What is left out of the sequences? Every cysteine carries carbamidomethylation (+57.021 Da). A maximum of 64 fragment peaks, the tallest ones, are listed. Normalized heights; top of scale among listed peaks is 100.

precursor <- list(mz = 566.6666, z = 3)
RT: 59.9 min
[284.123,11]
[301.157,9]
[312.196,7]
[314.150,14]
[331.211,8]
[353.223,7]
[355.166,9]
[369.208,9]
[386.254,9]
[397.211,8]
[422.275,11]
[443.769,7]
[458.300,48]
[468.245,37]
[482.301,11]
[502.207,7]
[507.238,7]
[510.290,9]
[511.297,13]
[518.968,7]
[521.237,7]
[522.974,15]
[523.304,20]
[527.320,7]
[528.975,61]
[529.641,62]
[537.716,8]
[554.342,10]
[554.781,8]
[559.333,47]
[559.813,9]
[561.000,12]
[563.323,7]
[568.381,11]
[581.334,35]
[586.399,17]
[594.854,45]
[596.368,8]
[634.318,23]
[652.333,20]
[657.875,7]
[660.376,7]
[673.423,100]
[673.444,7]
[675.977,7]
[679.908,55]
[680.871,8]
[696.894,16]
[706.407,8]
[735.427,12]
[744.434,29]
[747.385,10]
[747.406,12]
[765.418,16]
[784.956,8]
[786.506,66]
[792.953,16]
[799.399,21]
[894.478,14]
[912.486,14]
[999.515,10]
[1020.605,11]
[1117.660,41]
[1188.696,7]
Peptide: unidentified
Precursor neutral mass: 1696.978 Da

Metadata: Origin (species): Adineta vaga. Sample details: material: whole animal soluble protein extract. Proteolysis was carried out with trypsin. The measurements were made on timsTOF Pro.